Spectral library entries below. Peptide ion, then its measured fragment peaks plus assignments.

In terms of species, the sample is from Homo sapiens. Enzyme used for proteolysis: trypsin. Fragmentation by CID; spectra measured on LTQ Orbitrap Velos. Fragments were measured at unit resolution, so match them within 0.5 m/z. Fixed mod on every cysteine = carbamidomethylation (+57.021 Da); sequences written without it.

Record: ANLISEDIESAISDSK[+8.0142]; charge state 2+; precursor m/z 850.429
• (299.2 12) b3+
• (357.3 6) y3+
• (367.3 7)
• (384.3 6) a4+
• (408.4 9)
• (412.3 6) b4+
• (444.2 33) y4+
• (497.2 6)
• (499.2 7) b5+
• (557.2 16) y5+
• (558.2 6) y5+ iso1
• (618.4 6)
• (628.3 22) y6+ or b6+
• (676.6 18)
• (677.4 7)
• (709.9 6)
• (715.4 51) y7+
• (716.4 19) y7+ iso1
• (722.4 16)
• (723.4 8)
• (725.4 7) b7-H2O+
• (726.4 8) b7-NH3+
• (733.1 7)
• (734.2 9)
• (735.1 8)
• (742.6 11)
• (743.4 8)
• (755.1 9)
• (758.3 9)
• (761.3 6)
• (763.2 8)
• (772.6 16)
• (778.1 13)
• (778.9 39)
• (789.0 9)
• (794.5 8)
• (797.2 15)
• (798.0 19)
• (804.3 8)
• (806.5 6)
• (808.5 6)
• (809.5 10)
• (811.5 9)
• (812.6 6)
• (813.5 6)
• (814.8 19) y15++
• (815.5 11)
• (817.7 7)
• (818.6 7)
• (819.5 19)
• (821.4 9)
• (823.7 21)
• (869.5 12)
• (870.5 12)
• (871.4 7)
• (896.7 6)
• (898.4 7)
• (936.6 6)
• (941.5 6)
• (942.5 8)
• (957.5 22) y9+
• (958.6 7) y9+ iso1
• (967.1 7)
• (968.4 8) b9-NH3+
• (976.0 6)
• (976.7 8)
• (982.6 7)
• (983.6 9)
• (985.4 10) b9+
• (986.4 9)
• (993.8 6)
• (995.0 6)
• (1011.6 7)
• (1027.7 6)
• (1028.6 14)
• (1029.5 16)
• (1030.4 6)
• (1050.1 7)
• (1051.5 7)
• (1054.5 6)
• (1055.6 6)
• (1072.5 35) y10+
• (1073.5 19) y10+ iso1
• (1112.5 9)
• (1125.6 7) b11-H2O+
• (1126.5 7) b11-NH3+
• (1143.7 9) b11+
• (1201.5 22) y11+
• (1202.5 9) y11+ iso1
• (1238.5 6) b12-H2O+
• (1239.5 8) b12-NH3+
• (1256.6 15) b12+
• (1257.7 14) b12+ iso1
• (1270.5 6) y12-H2O+
• (1288.6 100) y12+
• (1289.6 58) y12+ iso1
• (1290.5 8)
• (1291.6 6)
• (1401.6 25) y13+
• (1402.6 18) y13+ iso1
ID confidence: 99%